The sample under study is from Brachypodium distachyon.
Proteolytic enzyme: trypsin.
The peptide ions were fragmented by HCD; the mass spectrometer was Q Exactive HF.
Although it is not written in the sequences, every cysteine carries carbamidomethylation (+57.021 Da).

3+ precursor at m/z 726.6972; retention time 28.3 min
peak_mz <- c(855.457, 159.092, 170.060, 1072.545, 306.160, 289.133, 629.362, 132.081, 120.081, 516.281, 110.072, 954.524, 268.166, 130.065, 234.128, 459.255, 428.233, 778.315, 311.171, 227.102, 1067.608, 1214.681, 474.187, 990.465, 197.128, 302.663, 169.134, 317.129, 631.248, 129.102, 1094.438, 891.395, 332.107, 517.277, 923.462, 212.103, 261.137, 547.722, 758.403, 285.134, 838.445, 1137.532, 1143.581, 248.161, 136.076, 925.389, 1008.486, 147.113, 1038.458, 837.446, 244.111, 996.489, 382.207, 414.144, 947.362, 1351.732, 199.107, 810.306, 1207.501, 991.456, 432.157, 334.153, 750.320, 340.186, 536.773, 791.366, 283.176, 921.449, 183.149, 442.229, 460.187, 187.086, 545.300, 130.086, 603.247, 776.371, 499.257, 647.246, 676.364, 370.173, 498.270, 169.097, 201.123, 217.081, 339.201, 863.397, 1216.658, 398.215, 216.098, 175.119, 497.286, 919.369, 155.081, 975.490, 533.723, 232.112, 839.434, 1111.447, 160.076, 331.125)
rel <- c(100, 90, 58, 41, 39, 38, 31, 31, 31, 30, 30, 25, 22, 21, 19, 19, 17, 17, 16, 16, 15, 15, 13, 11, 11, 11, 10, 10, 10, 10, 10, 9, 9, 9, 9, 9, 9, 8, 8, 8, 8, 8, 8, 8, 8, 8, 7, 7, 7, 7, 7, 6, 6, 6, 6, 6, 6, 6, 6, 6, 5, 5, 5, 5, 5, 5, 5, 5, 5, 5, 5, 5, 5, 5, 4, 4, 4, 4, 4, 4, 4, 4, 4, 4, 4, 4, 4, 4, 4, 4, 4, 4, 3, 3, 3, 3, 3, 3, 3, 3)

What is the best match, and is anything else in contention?
1. WFDTNYHFIVPELGPNTK	99%

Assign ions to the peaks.
- y1, 147.113
- y2, 248.161
- y4, 459.255
- y5, 516.281
- y6, 629.362
- y7, 758.403
- y8, 855.457
- y8^2, 428.233
- y9, 954.524
- y10, 1067.608
- y11, 1214.681
- y12, 1351.732
- y12^2, 676.364
- y17^2, 996.489
- b2, 334.153
- b8, 1111.447
- y1-H2O, 129.102
- y1-NH3, 130.086
- y4-NH3, 442.229
- y5-H2O, 498.270
- y5-NH3, 499.257
- y8-H2O, 837.446
- b5-NH3, 647.246
- b6-NH3, 810.306
- b7-NH3, 947.362
- b7-NH3^2, 474.187
- b8-NH3, 1094.438
- b8-NH3^2, 547.722
- b9-NH3, 1207.501
- a2, 306.160
- int GP, 155.081
- int VP-CO, 169.134
- int VP, 197.128
- int PE-CO, 199.107
- int PN, 212.103
- int TN, 216.098
- int DT, 217.081
- int PE, 227.102
- int LGP, 268.166
- int HF, 285.134
- int DTN, 331.125
- int PEL, 340.186
- int GPNT, 370.173
- int LGPN, 382.207
- int HFI, 398.215
- int HFIV, 497.286
- imm H, 110.072
- imm F, 120.081
- imm Y, 136.076
- imm W, 159.092

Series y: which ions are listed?
y1, y2, y4, y5, y6, y7, y8, y9, y10, y11, y12 and y17.

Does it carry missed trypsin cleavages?
Zero missed sites.

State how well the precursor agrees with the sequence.
With a calculated m/z of 726.6933, the error comes to +5.3 ppm.

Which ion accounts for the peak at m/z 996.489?
That peak, m/z 996.489, is y17^2: the last 17 residues (FDTNYHFIVPELGPNTK), charge 2+.